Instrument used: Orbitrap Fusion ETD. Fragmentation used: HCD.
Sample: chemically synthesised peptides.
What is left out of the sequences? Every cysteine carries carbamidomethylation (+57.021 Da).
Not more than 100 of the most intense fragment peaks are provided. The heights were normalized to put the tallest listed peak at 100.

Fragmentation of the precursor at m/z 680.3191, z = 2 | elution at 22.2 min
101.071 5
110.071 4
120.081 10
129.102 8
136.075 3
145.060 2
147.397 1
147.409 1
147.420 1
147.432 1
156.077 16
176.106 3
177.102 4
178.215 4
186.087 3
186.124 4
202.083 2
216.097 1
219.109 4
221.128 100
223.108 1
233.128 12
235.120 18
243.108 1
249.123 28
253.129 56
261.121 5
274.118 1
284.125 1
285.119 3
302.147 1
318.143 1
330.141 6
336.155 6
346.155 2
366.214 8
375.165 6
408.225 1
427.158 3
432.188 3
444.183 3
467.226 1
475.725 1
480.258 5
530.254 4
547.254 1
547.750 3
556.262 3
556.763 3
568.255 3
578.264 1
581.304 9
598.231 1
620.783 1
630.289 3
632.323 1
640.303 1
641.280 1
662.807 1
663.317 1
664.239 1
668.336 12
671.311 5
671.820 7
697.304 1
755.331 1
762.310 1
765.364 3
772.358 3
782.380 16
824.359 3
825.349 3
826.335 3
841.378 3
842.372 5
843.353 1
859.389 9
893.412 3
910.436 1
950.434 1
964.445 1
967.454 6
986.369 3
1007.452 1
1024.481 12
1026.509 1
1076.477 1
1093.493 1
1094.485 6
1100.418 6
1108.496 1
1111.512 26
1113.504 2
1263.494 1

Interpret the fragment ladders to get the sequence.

Precursor m/z 680.3191, charge 2+, neutral mass 1358.624 Da.

y ladder as read from the C-terminus, with water plus a proton (19.018) as the base:
y1 156.077: +137.059 = H
y2 253.129: +97.052 = P
y3 366.214: +113.085 = L/I
y4 480.258: +114.044 = N
y5 581.304: +101.046 = T
y6 668.336: +87.032 = S
y7 782.380: +114.044 = N
y8 910.436: +128.056 = Q
y9 967.454: +57.018 = G
y10 1024.481: +57.027 = G
y11 1111.512: +87.031 = S
Step from the final y ion to the whole peptide (MH+): 248.12 = perhaps F + T (order unknown)

b-ion ladder, read starting at the N-terminus, from a single proton (1.007):
b2 249.123: +248.116 = perhaps F + T (order unknown)
b3 336.155: +87.032 = S

Combined: <gap 248.116>SGGQNSTNLPH. These steps give only the mass of each gap. Any L could be I.

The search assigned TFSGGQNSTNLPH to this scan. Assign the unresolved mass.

The gap of 248.116 is TF, calculated 248.116.
Whole peptide: calculated 1358.621 Da, measured 1358.624.

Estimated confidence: firm
Ions assigned:
221.13: a2
253.13: y2
249.12: b2
1111.51: y11
235.12: y2-H2O
782.38: y7
156.08: y1
668.34: y6
1024.48: y10
120.08: F immonium
581.30: y5
366.21: y3
671.82: prec-H2O 2+ iso1
336.16: b3
967.45: y9
1094.49: y11-NH3
375.17: b4-H2O
330.14: QNS internal
480.26: y4
101.07: Q immonium
671.31: prec-H2O 2+
110.07: H immonium
547.75: y11-NH3 2+
186.09: GQ internal
893.41: y8-NH3
432.19: b5-H2O
556.76: y11 2+ iso1
556.26: y11 2+
202.08: NS internal
145.06: SG internal
243.11: QN internal
1007.45: y10-NH3
318.14: b3-H2O
216.10: TN internal
1093.49: y11-H2O
547.25: y11-H2O 2+
910.44: y8
475.73: y9-NH3 2+
762.31: b8-NH3
620.78: y12-H2O 2+
950.43: y9-NH3